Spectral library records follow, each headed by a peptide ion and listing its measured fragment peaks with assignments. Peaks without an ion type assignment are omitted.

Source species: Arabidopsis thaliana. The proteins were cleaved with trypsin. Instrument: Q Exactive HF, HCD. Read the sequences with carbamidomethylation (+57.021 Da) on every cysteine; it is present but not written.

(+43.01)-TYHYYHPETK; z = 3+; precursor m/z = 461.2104
[
[102.056] 6 [imm E]
[110.072] 100 [imm H]
[129.102] 42 [y1-H2O+]
[130.087] 9 [y1-NH3+]
[136.076] 86 [imm Y]
[145.060] 6 [b1+]
[147.112] 6 [y1+]
[199.109] 6 [internal PE-CO]
[227.103] 8 [internal PE]
[237.632] 28 [y4++]
[248.161] 35 [y2+]
[273.135] 6 [internal YH-CO]
[301.129] 33 [internal YH]
[328.152] 10 [internal PET]
[474.255] 42 [y4+]
[537.754] 8 [y8++]
[608.242] 10 [b4+]
[771.302] 6 [b5+]
[774.377] 7 [y6+]
[937.428] 6 [y7+]
]
How sure: highly likely

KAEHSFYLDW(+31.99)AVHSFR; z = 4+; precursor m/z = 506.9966
[
[110.072] 53 [imm H]
[120.081] 70 [imm F]
[136.076] 100 [imm Y]
[175.119] 17 [y1+]
[207.113] 31 [internal SF-CO]
[233.625] 11 [b4++]
[235.107] 11 [internal SF]
[267.110] 10 [internal EH]
[268.626] 13 [b5-NH3++]
[273.643] 28 [y4++]
[322.186] 10 [y2+]
[334.104] 13 [internal DW(+31.99)]
[405.141] 10 [internal DW(+31.99)A]
[409.219] 66 [y3+]
[447.185] 9 [internal LDW(+31.99)]
[449.219] 11 [b4-NH3+]
[466.241] 21 [b4+]
[467.729] 14 [y7++]
[525.243] 28 [y8++]
[536.248] 13 [b5-NH3+]
[546.278] 95 [y4+]
[553.274] 14 [b5+]
[581.786] 41 [y9++]
[645.346] 29 [y5+]
[663.316] 25 [y10++]
[700.342] 11 [b6+]
[716.385] 14 [y6+]
[934.449] 13 [y7+]
[1049.479] 24 [y8+]
]
How sure: highly likely